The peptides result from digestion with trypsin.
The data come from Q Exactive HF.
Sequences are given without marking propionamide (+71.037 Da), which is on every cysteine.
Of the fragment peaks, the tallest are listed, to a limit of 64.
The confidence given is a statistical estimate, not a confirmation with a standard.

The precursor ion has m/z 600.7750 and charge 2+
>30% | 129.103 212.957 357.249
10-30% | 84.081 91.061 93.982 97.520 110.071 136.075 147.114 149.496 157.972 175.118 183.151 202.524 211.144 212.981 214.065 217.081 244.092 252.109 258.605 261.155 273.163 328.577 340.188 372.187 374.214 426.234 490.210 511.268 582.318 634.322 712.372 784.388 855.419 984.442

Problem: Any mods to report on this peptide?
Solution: No modifications to list.

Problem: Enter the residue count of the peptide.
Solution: Number of residues: 10.

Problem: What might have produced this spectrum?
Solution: TDEACVHAQR
Confidence in the match: 99%

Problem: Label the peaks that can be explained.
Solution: 110.071 [immonium H], 175.118 [y1], 217.081 [b2], 374.214 [y3], 511.268 [y4], 784.388 [y6], 855.419 [y7]

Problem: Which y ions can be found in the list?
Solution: y1, y3, y4, y6 and y7.

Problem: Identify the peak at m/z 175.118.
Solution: m/z 175.118 represents y1, namely the last residue (R), charge 1+.